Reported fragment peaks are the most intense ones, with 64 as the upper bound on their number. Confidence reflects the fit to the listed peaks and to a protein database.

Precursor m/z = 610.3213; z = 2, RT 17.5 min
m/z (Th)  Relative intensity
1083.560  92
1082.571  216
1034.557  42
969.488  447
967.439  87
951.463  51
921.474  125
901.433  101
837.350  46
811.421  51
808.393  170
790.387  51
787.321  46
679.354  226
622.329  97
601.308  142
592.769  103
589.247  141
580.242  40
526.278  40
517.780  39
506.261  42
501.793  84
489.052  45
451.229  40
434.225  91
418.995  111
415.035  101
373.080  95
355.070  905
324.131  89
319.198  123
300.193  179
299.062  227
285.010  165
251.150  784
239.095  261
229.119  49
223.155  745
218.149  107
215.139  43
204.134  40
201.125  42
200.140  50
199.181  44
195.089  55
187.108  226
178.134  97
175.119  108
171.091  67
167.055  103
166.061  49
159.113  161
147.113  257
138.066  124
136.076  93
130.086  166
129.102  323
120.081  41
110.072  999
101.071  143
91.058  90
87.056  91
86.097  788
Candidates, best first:
- HLGTTYLDTAK (high)
Monoisotopic mass: 1218.6245 Da; Cleavages seen: 7 of 10; From protein: Integrator complex subunit 6 (INTS6, Q9UL03); Species: Homo sapiens
Marked peaks: 147.113 y1 +K; 218.149 y2 +A; 319.198 y3 +T; 434.225 y4 +D; 811.421 y7 +TYL; 969.488 y9 +GT; 1082.571 y10 +L; 251.150 b2 +HL; 901.433 b8; 451.229 b8 2+; 129.102 y1-H2O; 130.086 y1-NH3; 200.140 y2-H2O; 201.125 y2-NH3; 223.155 a2; 601.308 prec-H2O 2+; 229.119 internal LD; 86.097 immonium L/I; 110.072 immonium H; 136.076 immonium Y

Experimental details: Species of origin: Homo sapiens. Sample details: run type: fraction series; strain: Hep3B; material: cells; health: hepatocellular carcinoma; method: Q Exactive, data-dependent LC-MS/MS; fraction: fraction 2. The fragments were produced by HCD.